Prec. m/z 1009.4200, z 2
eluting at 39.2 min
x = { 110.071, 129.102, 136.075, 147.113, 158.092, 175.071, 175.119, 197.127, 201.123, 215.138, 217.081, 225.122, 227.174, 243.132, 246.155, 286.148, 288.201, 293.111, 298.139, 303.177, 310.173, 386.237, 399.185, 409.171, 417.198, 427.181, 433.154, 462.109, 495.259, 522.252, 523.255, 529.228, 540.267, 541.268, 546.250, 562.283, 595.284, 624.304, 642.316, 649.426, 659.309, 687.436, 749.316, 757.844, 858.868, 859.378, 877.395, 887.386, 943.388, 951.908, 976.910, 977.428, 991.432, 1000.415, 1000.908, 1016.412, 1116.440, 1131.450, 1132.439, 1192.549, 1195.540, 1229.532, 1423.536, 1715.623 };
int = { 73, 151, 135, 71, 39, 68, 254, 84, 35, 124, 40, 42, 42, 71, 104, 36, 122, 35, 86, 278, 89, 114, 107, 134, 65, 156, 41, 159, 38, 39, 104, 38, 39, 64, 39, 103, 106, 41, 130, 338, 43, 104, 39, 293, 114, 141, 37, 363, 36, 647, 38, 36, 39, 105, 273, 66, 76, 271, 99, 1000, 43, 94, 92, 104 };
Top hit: DGESDRELNDYEYEQR (firm, 99%)
Modifications: none | Formula: C82H120N24O36 | Explained intensity: 45% | Bond coverage: 10 of 15 | Measured neutral mass: 2016.825 Da | Stretches of unproven order: G2-E3, S4-D5, R6-E7, Y11-E12, Y13-E14
Matched peaks:
y(1)+: 175.119
y(2)+: 303.177
y(4)+: 595.284
y(6)+: 887.386
y(8)+: 1116.440
y(9)+: 1229.532
y(11)++: 757.844
y(13)++: 858.868
y(15)++: 951.908
b(9)+: 1016.412
b(10)+: 1131.450
b(12)+: 1423.536
y(1)-NH3+: 158.092
y(2)-NH3+: 286.148
y(15)-NH3++: 943.388
precursor-H2O++: 1000.415
precursor-NH3++: 1000.908
internal-EL-CO: 215.138
internal-ES: 217.081
internal-EL-H2O: 225.122
internal-EL: 243.132
internal-YE: 293.111
Y immonium: 136.075

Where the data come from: The sample was sourced from Drosophila melanogaster. Protein cleavage by trypsin. Recorded with HCD fragmentation (instrument: Q Exactive).